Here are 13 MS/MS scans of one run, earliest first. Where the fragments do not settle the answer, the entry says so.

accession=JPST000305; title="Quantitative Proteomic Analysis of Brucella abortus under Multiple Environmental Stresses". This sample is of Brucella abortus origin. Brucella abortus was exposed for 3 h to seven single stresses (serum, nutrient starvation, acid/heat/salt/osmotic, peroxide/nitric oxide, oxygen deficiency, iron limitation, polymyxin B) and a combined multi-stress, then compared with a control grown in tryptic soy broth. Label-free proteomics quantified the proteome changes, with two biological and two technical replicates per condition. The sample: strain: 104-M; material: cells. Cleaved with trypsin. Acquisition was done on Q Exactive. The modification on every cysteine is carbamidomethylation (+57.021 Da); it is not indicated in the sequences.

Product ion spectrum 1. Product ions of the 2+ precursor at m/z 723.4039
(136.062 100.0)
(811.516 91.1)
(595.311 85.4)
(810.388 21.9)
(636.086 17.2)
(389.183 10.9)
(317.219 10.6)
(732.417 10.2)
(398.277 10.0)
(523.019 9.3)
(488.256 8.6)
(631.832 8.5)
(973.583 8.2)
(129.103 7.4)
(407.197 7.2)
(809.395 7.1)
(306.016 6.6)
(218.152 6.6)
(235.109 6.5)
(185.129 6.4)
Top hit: unidentified

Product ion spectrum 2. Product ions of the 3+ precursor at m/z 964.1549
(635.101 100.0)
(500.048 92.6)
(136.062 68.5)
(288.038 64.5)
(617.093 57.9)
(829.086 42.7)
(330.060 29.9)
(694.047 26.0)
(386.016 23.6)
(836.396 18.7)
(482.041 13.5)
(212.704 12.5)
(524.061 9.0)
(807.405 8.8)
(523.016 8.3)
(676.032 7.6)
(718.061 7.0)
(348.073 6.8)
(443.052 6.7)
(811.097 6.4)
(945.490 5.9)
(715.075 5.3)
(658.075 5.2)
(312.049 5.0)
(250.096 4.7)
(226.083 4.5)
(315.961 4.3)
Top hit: no peptide assigned

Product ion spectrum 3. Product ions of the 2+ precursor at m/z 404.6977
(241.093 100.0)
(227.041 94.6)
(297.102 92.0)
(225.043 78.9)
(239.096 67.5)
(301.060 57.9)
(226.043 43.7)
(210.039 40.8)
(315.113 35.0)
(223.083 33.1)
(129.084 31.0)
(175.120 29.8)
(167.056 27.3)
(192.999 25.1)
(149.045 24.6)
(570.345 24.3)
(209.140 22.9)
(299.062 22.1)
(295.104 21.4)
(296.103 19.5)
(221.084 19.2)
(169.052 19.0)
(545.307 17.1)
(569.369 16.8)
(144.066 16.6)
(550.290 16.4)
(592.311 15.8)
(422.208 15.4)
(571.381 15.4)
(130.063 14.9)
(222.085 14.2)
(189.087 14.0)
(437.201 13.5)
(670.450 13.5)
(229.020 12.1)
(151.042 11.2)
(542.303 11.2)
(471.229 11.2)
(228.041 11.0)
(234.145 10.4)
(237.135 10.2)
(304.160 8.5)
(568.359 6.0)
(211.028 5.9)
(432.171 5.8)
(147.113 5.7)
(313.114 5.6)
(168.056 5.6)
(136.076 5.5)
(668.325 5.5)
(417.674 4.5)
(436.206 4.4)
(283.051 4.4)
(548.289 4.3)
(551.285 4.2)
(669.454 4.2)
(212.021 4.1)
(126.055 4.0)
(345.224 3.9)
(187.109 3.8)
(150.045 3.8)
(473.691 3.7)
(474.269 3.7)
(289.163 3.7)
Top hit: DTGIGMSK
ID confidence: tentative
Matched peaks:
- 147.113: y1
- 234.145: y2
- 422.208: y4
- 592.311: y6
- 189.087: a2

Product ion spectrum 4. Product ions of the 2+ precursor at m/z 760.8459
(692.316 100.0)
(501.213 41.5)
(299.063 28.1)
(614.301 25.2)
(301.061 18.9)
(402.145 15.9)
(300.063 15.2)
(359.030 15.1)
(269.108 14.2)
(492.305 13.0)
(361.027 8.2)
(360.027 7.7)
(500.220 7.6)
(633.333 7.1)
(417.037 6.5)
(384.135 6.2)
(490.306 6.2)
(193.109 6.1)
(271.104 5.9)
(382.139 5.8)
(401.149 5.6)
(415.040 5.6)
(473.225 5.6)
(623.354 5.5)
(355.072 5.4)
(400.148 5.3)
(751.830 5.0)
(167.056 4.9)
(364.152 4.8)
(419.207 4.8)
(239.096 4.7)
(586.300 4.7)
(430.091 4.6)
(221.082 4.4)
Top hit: no reliable match

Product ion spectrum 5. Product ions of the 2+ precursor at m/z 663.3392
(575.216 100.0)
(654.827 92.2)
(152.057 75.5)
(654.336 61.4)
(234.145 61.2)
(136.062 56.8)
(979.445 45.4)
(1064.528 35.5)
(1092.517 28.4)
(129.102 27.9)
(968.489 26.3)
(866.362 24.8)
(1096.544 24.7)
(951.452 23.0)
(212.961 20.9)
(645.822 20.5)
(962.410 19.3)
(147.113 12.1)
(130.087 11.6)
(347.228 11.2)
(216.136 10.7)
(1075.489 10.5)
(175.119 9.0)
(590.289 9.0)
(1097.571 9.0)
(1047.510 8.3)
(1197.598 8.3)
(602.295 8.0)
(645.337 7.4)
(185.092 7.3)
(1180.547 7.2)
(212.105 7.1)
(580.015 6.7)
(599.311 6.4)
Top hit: none found

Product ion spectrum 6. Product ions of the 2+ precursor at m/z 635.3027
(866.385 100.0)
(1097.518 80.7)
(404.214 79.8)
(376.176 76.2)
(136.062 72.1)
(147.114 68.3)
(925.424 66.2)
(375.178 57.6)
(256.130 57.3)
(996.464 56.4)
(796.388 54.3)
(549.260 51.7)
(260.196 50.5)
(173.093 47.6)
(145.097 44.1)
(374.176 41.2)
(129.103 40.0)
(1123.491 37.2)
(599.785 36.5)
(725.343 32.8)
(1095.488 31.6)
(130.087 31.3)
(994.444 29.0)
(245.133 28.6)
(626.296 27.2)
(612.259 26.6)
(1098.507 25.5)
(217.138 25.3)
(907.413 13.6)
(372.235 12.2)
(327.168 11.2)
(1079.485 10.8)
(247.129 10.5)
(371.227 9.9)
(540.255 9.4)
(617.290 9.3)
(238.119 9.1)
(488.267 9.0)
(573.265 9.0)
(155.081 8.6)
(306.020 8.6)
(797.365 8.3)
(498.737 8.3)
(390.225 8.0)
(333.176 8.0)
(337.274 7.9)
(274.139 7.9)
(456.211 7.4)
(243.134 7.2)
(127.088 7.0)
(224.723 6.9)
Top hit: not identified

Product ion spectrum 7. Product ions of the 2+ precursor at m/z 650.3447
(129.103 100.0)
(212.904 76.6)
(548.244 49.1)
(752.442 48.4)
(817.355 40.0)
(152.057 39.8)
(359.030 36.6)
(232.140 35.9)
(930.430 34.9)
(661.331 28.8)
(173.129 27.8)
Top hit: RFEDLPPAAQR
ID confidence: tentative
Matched peaks:
- 752.442: y7
- 548.244: b4
- 661.331: b5

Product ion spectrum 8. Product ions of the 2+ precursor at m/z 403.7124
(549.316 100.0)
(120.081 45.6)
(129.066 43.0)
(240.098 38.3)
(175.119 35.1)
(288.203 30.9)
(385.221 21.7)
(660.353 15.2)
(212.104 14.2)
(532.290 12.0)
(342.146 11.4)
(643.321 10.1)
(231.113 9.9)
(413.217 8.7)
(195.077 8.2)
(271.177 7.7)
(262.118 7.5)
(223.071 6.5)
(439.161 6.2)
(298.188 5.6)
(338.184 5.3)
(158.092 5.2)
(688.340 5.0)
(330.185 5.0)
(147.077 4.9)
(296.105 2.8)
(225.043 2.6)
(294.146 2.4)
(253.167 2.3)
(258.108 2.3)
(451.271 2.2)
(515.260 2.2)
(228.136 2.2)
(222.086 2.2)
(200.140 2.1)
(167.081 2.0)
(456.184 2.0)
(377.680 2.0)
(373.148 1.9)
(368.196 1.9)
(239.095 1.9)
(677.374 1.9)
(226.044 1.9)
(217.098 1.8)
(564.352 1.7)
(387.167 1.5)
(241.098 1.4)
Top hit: unknown

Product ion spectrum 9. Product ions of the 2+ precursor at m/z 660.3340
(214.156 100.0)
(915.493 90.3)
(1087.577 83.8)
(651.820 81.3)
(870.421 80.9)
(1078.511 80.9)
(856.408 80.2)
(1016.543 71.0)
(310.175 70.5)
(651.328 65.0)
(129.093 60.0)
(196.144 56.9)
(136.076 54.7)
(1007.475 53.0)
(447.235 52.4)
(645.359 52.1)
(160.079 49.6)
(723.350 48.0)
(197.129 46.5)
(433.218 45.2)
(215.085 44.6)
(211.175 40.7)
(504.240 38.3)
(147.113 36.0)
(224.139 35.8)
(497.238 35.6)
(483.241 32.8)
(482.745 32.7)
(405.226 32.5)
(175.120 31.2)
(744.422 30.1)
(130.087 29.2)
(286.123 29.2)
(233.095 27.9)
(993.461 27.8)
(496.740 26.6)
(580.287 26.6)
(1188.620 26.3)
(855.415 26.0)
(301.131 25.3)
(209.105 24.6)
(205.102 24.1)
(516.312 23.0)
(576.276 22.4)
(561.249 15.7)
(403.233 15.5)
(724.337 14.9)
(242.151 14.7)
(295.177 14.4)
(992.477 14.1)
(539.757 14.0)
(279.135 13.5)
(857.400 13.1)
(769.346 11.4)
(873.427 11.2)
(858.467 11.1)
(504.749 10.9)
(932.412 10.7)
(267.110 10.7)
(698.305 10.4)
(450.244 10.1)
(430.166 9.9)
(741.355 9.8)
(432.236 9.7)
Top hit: MTATGNVEIVER
ID confidence: confident
Calculated mass: 1318.6551 Da
Precursor error: -1.3 ppm
Share of listed intensity explained: 31%
Cleavages seen: 10 of 11
Matched peaks:
- 175.120: y1
- 403.233: y3
- 516.312: y4
- 645.359: y5
- 744.422: y6
- 858.467: y7
- 915.493: y8
- 1016.543: y9
- 1087.577: y10
- 1188.620: y11
- 233.095: b2
- 215.085: b2-H2O
- 286.123: b3-H2O
- 205.102: a2
- 651.328: prec-H2O++
- 651.820: prec-NH3++
Probably mixed in: QIAHFFEHYK (2+), giving y1 147.113, b2 242.151, y2 310.175, y3 447.235, b4 450.244, y4 576.276, y5 723.350, y6 870.421, b7 873.427, y7 1007.475, y8 1078.511

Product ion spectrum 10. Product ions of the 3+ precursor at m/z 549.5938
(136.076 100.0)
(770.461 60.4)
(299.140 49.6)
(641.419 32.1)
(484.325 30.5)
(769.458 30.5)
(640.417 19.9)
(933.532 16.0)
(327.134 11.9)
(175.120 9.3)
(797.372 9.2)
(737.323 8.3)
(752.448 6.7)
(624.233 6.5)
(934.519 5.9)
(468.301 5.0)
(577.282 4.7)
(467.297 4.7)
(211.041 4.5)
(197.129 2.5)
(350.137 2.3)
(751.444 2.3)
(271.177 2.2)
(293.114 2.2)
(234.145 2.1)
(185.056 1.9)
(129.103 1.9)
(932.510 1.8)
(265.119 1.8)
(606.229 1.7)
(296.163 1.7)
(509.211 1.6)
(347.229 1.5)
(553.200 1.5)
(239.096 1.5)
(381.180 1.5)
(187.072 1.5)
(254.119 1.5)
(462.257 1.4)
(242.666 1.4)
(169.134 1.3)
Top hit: DAEGRAETDEDALVR
ID confidence: doubtful
Matched peaks:
- 175.120: y1
- 187.072: b2
- 265.119: b5++

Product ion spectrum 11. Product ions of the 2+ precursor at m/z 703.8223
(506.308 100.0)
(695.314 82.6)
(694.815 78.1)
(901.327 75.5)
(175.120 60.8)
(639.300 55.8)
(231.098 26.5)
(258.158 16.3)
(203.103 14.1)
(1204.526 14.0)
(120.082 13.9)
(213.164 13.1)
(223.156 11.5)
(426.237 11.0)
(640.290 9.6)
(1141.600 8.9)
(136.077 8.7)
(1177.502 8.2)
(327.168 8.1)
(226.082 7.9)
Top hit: no reliable match

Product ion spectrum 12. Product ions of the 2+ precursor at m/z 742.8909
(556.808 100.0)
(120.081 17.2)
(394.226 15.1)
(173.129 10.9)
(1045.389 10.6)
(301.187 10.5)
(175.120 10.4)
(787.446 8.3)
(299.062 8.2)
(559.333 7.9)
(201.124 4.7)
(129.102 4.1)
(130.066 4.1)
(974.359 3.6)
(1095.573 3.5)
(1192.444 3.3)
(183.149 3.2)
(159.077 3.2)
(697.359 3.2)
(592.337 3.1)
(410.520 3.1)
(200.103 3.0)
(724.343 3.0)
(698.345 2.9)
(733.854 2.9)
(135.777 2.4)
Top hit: SLGDPIDLDEVRR
ID confidence: fairly confident
Calculated mass: 1483.7631 Da
Precursor error: +2.8 ppm
Share of listed intensity explained: 64%
Cleavages seen: 5 of 12
Matched peaks:
- 175.120: y1
- 559.333: y4
- 787.446: y6
- 394.226: y6++
- 556.808: y9++
- 201.124: b2
- 1095.573: y9-NH3
- 173.129: a2

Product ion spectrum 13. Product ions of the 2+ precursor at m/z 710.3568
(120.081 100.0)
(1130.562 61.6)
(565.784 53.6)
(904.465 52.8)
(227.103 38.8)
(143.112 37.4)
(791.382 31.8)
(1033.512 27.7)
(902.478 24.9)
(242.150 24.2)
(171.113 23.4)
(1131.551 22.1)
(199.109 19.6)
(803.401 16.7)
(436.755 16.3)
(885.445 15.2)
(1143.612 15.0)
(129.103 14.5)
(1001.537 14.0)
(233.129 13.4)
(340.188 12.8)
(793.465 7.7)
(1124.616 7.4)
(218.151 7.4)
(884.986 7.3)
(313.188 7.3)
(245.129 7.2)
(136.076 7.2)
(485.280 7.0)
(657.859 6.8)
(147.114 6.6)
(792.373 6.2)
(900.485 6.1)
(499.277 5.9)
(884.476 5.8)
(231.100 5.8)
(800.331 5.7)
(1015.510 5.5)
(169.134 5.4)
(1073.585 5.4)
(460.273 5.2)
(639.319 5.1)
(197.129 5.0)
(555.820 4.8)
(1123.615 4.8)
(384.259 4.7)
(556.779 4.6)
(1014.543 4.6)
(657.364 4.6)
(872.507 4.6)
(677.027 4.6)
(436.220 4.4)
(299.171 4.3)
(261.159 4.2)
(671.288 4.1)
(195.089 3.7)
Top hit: AAFPELSEDEIAK
ID confidence: confident
Calculated mass: 1418.6929 Da
Precursor error: +4.3 ppm
Share of listed intensity explained: 54%
Cleavages seen: 8 of 12
Matched peaks:
- 147.114: y1
- 218.151: y2
- 460.273: y4
- 791.382: y7
- 904.465: y8
- 1033.512: y9
- 1130.562: y10
- 565.784: y10++
- 639.319: y11++
- 129.103: y1-H2O
- 556.779: y10-H2O++
- 199.109: int(PE-CO)
- 227.103: int(PE)
- 245.129: int(FP)
- 340.188: int(PEL)
- 671.288: int(PELSED)
- 120.081: immonium F